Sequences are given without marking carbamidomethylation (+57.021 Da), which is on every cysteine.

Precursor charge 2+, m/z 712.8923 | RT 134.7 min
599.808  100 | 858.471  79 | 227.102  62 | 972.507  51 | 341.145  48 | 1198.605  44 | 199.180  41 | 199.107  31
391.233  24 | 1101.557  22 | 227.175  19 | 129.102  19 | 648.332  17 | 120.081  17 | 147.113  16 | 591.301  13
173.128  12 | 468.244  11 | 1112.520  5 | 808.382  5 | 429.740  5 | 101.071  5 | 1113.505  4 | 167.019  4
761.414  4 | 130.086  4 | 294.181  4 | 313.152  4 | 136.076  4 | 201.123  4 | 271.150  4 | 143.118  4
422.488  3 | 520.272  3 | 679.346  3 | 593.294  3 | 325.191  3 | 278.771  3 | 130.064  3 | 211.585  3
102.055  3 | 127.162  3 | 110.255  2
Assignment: LLPENPLQEPFK, probability 0.99
Mods: none
Elemental formula: C67H105N15O19
Precursor mass error: -0.7 ppm
Matched intensity: 89%
Cleavages seen: 10 of 11
From protein: Methylsterol monooxygenase 1 (MSMO1, Q15800)
Protein positions: 23-34
Fragment assignments: immonium Q (101.071), immonium E (102.055), immonium F (120.081), y1-H2O (129.102), y1-NH3 (130.086), y1 (147.113), int. PE-CO (199.107), a2 (199.180), int. PE (227.102), b2 (227.175), y2 (294.181), int. PEN (341.145), y3 (391.233), y7++ (429.740), int. PLQE (468.244), y4 (520.272), y10-NH3++ (591.301), y10++ (599.808), y5 (648.332), y6 (761.414), y7 (858.471), y8 (972.507), y9 (1101.557), y10 (1198.605)

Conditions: This one is from Homo sapiens. The data were collected using HCD fragmentation.